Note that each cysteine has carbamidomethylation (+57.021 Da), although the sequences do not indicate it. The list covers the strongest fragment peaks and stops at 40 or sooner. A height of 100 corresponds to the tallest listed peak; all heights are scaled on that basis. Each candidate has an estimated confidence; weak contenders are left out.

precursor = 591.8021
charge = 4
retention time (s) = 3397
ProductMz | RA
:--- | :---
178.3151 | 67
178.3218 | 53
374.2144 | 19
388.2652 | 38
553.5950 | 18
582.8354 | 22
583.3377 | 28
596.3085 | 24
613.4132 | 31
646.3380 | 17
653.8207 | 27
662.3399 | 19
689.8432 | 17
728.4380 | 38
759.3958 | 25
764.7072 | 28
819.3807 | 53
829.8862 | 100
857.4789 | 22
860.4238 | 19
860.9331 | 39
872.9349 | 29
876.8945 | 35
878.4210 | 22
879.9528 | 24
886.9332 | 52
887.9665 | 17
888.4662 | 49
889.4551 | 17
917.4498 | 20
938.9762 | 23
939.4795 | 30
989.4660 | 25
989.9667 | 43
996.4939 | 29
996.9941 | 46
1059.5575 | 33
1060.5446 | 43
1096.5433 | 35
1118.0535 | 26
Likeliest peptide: RLTKPDEMADFVATQGVDKDK (confidence 98%)
Mods: none
Elemental formula: C101H166N28O35S
Theoretical neutral mass: 2363.1791 Da
Mass error: +0.1 ppm
Backbone bonds with an ion: 10 of 20
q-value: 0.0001
Observed mass: 2363.179 Da
Stretches of unproven order: R1-T3, K4-P5, M8-A9, F11-Q15, G16-V17, K19-D20
Interpreted peaks: 374.2144: z3; 596.3085: z11 2+; 653.8207: z12 2+; 819.3807: z15 2+; 876.8945: z16 2+; 989.4660: z18 2+; 388.2652: c3; 613.4132: c5; 728.4380: c6; 857.4789: c7; 1059.5575: c9; 860.9331: c15 2+; 938.9762: c17 2+; 996.4939: c18 2+; 1118.0535: c20 2+; 646.3380: z6+H; 939.4795: c17 2+ M+1; 989.9667: z18 2+ M+1; 996.9941: c18 2+ M+1

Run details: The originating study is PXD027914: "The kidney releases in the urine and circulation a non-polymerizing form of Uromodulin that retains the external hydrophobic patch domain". The sample: organism: Homo sapiens; method: Orbitrap Fusion Lumos, trypsin digest, EThcD. For digestion, trypsin was used. For these spectra the fragmentation method was EThcD.